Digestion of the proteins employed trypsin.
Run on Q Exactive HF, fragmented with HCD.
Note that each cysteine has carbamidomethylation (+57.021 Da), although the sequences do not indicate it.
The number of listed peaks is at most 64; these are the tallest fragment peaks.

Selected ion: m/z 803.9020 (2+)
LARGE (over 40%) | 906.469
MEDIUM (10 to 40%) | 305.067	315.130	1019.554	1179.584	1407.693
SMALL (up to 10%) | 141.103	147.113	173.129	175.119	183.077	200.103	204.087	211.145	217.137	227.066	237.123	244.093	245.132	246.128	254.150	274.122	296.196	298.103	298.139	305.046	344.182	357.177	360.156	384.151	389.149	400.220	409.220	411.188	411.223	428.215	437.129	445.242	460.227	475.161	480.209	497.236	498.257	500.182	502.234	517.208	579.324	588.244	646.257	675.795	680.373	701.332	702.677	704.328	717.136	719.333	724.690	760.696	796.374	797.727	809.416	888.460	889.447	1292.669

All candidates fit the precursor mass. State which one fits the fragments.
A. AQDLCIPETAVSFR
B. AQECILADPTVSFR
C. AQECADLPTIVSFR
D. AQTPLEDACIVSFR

AQDLCIPETAVSFR, choice A.

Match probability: 0.99
Ions assigned:
906.469: y8
1179.584: y10
315.130: b3
1019.554: y9
1407.693: y12
200.103: b2
389.149: internal DLC
183.077: b2-NH3
428.215: b4
175.119: y1
244.093: internal QD
1292.669: y11
588.244: b5
680.373: y6
274.122: internal LC
400.220: a4
298.103: b3-NH3
889.447: y8-NH3
809.416: y7
579.324: y5
246.128: internal LC-CO
357.177: internal QDL
409.220: y3
502.234: internal DLCI
701.332: b6
411.188: b4-NH3
517.208: internal QDLC
888.460: y8-H2O
211.145: internal IP
498.257: internal PETAV